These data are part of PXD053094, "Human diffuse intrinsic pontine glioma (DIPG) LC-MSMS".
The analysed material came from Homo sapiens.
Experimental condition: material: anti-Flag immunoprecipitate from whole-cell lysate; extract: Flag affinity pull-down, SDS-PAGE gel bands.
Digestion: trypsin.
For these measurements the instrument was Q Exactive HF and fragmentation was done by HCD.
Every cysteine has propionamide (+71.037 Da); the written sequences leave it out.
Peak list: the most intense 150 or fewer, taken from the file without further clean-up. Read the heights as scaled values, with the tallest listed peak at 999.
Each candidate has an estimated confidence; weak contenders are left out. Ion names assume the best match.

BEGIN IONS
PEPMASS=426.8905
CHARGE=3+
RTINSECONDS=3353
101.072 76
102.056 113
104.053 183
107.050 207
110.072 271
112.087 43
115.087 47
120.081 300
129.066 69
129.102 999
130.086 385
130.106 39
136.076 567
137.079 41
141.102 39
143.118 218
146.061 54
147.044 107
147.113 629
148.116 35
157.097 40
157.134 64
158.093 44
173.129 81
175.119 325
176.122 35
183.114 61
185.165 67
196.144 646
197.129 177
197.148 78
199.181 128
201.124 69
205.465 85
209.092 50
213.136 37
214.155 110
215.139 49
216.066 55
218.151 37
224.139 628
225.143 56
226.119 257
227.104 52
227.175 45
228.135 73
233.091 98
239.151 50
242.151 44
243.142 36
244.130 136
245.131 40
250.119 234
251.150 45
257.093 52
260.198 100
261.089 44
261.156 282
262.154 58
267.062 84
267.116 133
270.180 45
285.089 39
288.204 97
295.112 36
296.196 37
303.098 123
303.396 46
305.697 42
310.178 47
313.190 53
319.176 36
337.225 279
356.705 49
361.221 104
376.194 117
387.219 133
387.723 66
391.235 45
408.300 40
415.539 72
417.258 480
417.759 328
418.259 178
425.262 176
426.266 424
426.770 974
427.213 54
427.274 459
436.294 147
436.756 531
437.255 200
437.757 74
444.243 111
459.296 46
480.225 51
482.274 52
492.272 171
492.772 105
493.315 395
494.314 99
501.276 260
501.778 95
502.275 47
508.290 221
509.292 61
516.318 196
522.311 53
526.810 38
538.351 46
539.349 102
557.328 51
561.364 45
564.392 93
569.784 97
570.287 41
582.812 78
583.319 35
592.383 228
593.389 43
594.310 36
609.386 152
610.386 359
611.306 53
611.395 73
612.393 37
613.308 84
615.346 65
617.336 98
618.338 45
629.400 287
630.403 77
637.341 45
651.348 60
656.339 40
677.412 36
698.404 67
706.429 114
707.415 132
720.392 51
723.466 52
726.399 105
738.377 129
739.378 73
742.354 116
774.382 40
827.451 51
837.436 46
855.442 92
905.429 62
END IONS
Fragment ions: 102.056: imm(E) | 104.053: imm(M) | 112.087: imm(R-NH3) | 129.102: y1-H2O | 130.086: y1-NH3 | 130.106: y1-H2O isotope | 136.076: imm(Y) | 137.079: imm(Y) isotope | 147.113: y1 | 148.116: y1 isotope | 250.119: a2 | 260.198: y2 | 261.089: b2-NH3 | 387.219: y6 2+ | 387.723: y6 2+ isotope | 391.235: y3 | 436.756: y7 2+ | 437.255: y7 2+ isotope | 437.757: y7 2+ 2nd isotope | 482.274: int EVRP | 492.272: y8-H2O 2+ | 492.772: y8-H2O 2+ isotope | 501.276: y8 2+ | 501.778: y8 2+ isotope | 502.275: y8 2+ 2nd isotope | 582.812: y9 2+ | 583.319: y9 2+ isotope | 617.336: y5 | 618.338: y5 isotope | 742.354: b6-NH3
Sequence: NYEVRPEMLK [secure, 99%]
Formula: C56H91N15O17S; Calculated monoisotopic mass: 1277.6438 Da; Mass error: +4.6 ppm; Share of listed intensity explained: 27%; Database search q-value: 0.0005; Organism: Homo sapiens; Precursor neutral mass: 1277.650 Da; Residues the ladder does not order: P6-E7